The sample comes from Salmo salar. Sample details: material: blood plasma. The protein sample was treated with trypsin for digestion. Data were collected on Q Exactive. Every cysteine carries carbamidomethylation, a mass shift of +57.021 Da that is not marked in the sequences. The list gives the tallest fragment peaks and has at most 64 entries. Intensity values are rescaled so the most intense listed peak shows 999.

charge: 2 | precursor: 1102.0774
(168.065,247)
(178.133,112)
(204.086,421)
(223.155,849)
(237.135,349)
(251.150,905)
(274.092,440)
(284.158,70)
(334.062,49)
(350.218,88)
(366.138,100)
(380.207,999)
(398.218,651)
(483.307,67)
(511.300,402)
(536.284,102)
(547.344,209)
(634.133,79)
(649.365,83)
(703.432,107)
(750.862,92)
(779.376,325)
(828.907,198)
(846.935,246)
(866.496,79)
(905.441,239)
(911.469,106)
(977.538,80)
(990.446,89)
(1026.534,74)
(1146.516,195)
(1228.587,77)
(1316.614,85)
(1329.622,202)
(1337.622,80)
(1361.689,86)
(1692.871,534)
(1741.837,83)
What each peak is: 380.207 = b3-H2O+, 251.150 = b2+, 223.155 = a2+, 398.218 = b3+, 1692.871 = y15+, 511.300 = b4+, 779.376 = b13++, 846.935 = y15++, 547.344 = y5+, 828.907 = b14++, 703.432 = y7+, 750.862 = b12++, 1361.689 = y12+, 977.538 = y9-H2O+, 866.496 = y8+, 483.307 = a4+
Match: HIFLPFSHQTEYGVSTLVK
Match probability: 90%
Mods: none; Elemental formula: C104H155N25O28; Theoretical neutral mass: 2202.1473 Da; Error: -3.2 ppm; Bonds covered: 8 of 18; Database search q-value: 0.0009; Source protein: Apolipoprotein B-100 (LOC106571178, A0A1S3M854); Position in protein: 254-272; Organism: Salmo salar; Neutral mass: 2202.140 Da; Order not fixed by the main ion series: H1-I2, P5-S7, H8-E11, S15-K19